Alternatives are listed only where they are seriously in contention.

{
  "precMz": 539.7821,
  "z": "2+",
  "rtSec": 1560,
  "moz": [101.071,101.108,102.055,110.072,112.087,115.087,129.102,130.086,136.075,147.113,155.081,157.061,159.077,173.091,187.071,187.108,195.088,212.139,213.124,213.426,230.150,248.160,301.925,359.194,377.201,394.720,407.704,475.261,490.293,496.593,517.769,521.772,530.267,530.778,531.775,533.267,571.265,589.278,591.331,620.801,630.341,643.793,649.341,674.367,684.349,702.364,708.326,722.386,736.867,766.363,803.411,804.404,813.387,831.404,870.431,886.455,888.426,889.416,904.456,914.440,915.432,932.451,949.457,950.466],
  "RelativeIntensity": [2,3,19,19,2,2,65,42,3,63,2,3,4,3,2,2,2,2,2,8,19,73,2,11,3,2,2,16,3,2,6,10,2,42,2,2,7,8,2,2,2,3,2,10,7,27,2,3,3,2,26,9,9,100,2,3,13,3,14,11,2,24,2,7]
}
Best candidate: EARMTLETK (confidence 0.99)
Modified residues: none
Formula: C44H79N13O16S
Error: +0.7 ppm
Intensity explained: 81%
Bond coverage: 7 of 8
Species: Mus musculus
Precursor neutral mass: 1077.550 Da
Stretches of unproven order: A2-R3
What each peak is:
* 147.113 = y1 +K
* 248.160 = y2 +T
* 377.201 = y3 +E
* 490.293 = y4 +L
* 591.331 = y5 +T
* 722.386 = y6 +M
* 475.261 = y8 2+ +AR
* 589.278 = b5
* 702.364 = b6 +L
* 831.404 = b7 +E
* 932.451 = b8 +T
* 129.102 = y1-H2O
* 130.086 = y1-NH3
* 230.150 = y2-H2O
* 359.194 = y3-H2O
* 571.265 = b5-H2O
* 684.349 = b6-H2O
* 813.387 = b7-H2O
* 914.440 = b8-H2O
* 915.432 = b8-NH3
* 102.055 = a1
* 173.091 = a2
* 674.367 = a6
* 803.411 = a7
* 904.456 = a8
* 530.778 = prec-H2O 2+
* 101.108 = Imm-K
* 112.087 = Imm-R-NH3

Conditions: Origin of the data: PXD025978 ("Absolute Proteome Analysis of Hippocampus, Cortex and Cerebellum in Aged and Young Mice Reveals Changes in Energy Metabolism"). Sample organism: Mus musculus. Sample details: strain: C57BL/10J; extract: SDS lysate, MED FASP LysC and trypsin digest. Enzyme used for proteolysis: trypsin. MS instrument: Q Exactive HF | fragmentation: HCD.